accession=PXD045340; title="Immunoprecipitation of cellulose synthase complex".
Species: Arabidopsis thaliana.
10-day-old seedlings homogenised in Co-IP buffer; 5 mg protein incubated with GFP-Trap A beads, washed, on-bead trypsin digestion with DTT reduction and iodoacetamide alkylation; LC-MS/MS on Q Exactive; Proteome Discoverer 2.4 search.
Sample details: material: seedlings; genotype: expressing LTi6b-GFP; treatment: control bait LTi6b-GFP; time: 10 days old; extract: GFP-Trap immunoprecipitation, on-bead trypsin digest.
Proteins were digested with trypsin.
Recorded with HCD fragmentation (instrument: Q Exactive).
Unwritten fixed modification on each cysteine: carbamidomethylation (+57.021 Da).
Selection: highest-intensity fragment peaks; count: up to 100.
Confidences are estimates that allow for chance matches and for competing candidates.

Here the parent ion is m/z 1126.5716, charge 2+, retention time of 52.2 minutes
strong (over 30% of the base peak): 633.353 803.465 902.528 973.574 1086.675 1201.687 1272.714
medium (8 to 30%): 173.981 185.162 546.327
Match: SGETEDTFIADLAVGLSTGQIK [strong, 90%]
PTMs: none | Formula: C97H158N24O37 | Theoretical neutral mass: 2251.1220 Da | Share of listed intensity explained: 84% | Backbone bonds with an ion: 7 of 21 | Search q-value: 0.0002 | Precursor neutral mass: 2251.129 Da | Order not fixed by the main ion series: S1-I9, D11-L12, G15-L16, T18-K22
Matched peaks:
  546.327 y5
  633.353 y6
  803.465 y8
  902.528 y9
  973.574 y10
  1201.687 y12
  1272.714 y13